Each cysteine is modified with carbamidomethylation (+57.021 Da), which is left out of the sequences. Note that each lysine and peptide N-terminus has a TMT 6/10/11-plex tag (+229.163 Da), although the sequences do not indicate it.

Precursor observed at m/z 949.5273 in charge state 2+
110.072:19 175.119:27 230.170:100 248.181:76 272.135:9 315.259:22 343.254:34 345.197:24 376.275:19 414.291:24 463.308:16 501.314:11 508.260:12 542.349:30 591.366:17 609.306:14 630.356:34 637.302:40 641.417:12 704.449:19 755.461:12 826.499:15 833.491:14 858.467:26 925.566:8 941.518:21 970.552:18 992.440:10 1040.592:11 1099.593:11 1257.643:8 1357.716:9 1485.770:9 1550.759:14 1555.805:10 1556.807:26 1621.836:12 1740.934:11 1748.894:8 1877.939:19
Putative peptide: IAQVNAVDLDEVLNR - 0.99
Modifications: only the fixed ones
Error: -3.8 ppm
Cleavages seen: 11 of 14
Species: Staphylococcus aureus
Residues whose order the peaks leave open: L9-D10, V12-N14
Labelled peaks: tag ion = 230.170; b1 = 343.254; y5 = 630.356; b3 = 542.349; y1 = 175.119; y7 = 858.467; b2 = 414.291; a1 = 315.259; b6 = 826.499; b5 = 755.461; b4 = 641.417; b8 = 1040.592; y4 = 501.314; y14 = 1555.805; y2-NH3 = 272.135; y11 = 1257.643; b7 = 925.566

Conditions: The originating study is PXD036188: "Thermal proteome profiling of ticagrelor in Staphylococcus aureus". Species: Staphylococcus aureus. Conditions of this sample: tmt mix: ticagrelor doses and temperatures (2D thermal proteome profiling). The proteins were cleaved with trypsin. Instrument | Q Exactive.